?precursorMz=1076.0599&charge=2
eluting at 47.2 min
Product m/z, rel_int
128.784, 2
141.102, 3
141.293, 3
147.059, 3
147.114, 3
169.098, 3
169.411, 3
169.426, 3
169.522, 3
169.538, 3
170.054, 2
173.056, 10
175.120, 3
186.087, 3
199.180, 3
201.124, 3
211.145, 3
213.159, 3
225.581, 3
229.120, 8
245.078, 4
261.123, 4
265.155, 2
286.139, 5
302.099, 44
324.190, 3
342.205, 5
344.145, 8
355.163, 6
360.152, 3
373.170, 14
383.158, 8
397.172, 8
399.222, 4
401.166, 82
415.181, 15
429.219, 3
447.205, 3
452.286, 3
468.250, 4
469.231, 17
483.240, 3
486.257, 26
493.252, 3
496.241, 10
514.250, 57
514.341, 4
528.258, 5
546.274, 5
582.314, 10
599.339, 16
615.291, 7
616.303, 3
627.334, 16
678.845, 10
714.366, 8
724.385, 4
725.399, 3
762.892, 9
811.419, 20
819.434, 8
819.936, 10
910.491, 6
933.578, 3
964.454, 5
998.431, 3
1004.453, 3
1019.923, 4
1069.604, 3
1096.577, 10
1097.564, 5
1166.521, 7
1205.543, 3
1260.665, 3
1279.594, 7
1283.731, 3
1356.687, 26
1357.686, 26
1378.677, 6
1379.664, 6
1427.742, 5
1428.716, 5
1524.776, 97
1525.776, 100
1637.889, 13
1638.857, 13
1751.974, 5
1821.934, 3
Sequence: GDEVILPAPYWVSYSDIVK
P(correct): 0.99
Could also be: nothing close
Modifications: none
Calculated monoisotopic mass: 2150.0936 Da
Error: +5.4 ppm
Cleavages seen: 12 of 18
From protein: Aminotransferase (Celly_0638, F0RB71)
Location: 116-134
Precursor neutral mass: 2150.105 Da
Fragment annotation:
ion	m/z
PA-CO internal	141.102
y1	147.114
PA internal	169.098
b2	173.056
EV-CO internal	201.124
LP internal	211.145
VI internal	213.159
EV internal	229.120
DE internal	245.078
PY internal	261.123
b3	302.099
EVI-H2O internal	324.190
EVI internal	342.205
DEV internal	344.145
a4	373.170
b4-H2O	383.158
b4	401.166
PYW internal	447.205
a5	486.257
b5-H2O	496.241
b5	514.250
PYWV internal	546.274
a6	599.339
PAPYW internal	615.291
b6	627.334
y11 2+	678.845
y12 2+	714.366
b7	724.385
y13 2+	762.892
y7	811.419
y14 2+	819.434
y14 2+ M+1	819.936
y8	910.491
y9	1096.577
y11	1356.687
y11 M+1	1357.686
b13	1427.742
y13	1524.776
y13 M+1	1525.776
y14	1637.889

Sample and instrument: The study covers Cellulophaga lytica and Pseudosulfitobacter pseudonitzschiae. Recorded for this sample: material: cells from agar colonies; medium: RMAR agar (1.2% agar). enzyme=trypsin. Spectra from Orbitrap Exploris 480, fragmentation method HCD.